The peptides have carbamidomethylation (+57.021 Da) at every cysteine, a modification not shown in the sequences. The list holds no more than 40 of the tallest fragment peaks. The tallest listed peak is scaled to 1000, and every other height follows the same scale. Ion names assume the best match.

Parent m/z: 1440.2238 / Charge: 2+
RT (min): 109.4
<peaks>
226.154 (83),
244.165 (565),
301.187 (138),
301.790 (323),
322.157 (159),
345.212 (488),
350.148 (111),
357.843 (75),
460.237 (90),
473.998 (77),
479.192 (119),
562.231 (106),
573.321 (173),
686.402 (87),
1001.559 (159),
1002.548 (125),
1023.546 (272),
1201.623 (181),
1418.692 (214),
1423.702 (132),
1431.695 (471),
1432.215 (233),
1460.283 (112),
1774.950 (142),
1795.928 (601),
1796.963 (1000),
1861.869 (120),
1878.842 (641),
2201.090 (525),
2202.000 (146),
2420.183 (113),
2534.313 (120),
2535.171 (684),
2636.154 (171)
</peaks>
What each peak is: no assignments
Candidate: no peptide assigned
Measured neutral mass: 2878.433 Da

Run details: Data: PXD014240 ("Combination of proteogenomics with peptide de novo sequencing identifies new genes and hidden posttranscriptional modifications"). In terms of species, the sample is from Sordaria macrospora. Sample conditions: strain: R19027 (wild type); genotype: wild type; genome: PRJNA391581; material: mycelium; time: 7 days; medium: BMM liquid medium; method: trypsin digestion, pH 8. The digesting enzyme was trypsin.